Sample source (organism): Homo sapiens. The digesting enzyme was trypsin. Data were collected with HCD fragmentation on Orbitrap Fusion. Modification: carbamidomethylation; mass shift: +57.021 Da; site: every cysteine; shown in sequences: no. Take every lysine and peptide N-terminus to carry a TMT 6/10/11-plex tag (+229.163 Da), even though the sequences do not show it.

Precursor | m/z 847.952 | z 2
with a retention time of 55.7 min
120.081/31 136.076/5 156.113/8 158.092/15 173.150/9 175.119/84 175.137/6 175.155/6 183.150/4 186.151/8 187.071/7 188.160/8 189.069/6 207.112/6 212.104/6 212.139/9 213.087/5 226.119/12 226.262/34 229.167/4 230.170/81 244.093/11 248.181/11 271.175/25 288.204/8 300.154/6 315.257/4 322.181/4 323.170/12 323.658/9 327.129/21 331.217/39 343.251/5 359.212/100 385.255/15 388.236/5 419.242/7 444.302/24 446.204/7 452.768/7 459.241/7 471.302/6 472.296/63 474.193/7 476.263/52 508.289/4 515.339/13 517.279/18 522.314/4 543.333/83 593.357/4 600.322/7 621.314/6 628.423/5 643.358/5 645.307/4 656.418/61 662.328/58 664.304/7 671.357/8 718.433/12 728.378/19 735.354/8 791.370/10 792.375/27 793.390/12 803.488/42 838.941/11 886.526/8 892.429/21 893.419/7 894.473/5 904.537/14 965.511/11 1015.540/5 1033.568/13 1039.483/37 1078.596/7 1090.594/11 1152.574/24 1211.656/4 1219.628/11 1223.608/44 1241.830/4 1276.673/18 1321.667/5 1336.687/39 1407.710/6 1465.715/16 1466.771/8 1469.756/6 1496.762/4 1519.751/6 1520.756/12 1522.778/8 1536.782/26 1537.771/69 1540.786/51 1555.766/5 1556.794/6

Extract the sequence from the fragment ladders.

Precursor m/z 847.952, charge 2+, neutral mass 1693.889 Da.

Start at 19.018 (water plus a proton) and follow the y series from the C-terminus:
y1 175.119: +156.101 = R
y2 288.204: +113.085 = L/I
y3 419.242: +131.038 = M
y4 476.263: +57.021 = G
y 662.328: +186.065 = a gap (could be W, or A + D, or E + G, in either order)
y 791.370: +129.042 = E
y 892.429: +101.059 = T
y 1039.483: +147.054 = F
y 1152.574: +113.091 = L/I
y 1223.608: +71.034 = A
y 1336.687: +113.079 = L/I
MH+ exceeds the last y ion by 358.21, corresponding to E with the terminal +229.16

b ladder, read from the N-terminal end, beginning with a proton (1.007):
b1 359.212: +358.205 = E with the terminal +229.16
b2 472.296: +113.084 = L/I
b3 543.333: +71.037 = A
b4 656.418: +113.085 = L/I
b5 803.488: +147.070 = F
b6 904.537: +101.049 = T
b7 1033.568: +129.031 = E
b8 1090.594: +57.026 = G
b9 1219.628: +129.034 = E
b11 1407.710: +188.082 = a gap (could be S + T, in either order)
Beyond the last b ion, up to the whole peptide (MH+, less water): 269.18 = a gap (could be L/I + R, in either order)

ELALFTEGEGMLR matches; calculated mass 1693.891 Da. The masses do not tell L from I, so that choice is not read from the ladders.

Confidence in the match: 99%
What each peak is: b1 at 359.212, y1 at 175.119, b3 at 543.333, whole tag at 230.170, b2 at 472.296, b4 at 656.418, y6 at 662.328, y4 at 476.263, y11 at 1223.608, b5 at 803.488, a1 at 331.217, y12 at 1336.687, y9 at 1039.483, imm F at 120.081, y2-NH3 at 271.175, a2 at 444.302, y10 at 1152.574, y8 at 892.429, b10 at 1276.673, y1-NH3 at 158.092, b6 at 904.537, b7 at 1033.568, a3 at 515.339, int GEG at 244.093, b8 at 1090.594, b9 at 1219.628, p-H2O 2+ at 838.941, y7 at 791.370, b6-H2O at 886.526, y2 at 288.204, int EG at 187.071, y4-NH3 at 459.241, y3 at 419.242, b11 at 1407.710, int GM at 189.069, a4 at 628.423, y6-NH3 at 645.307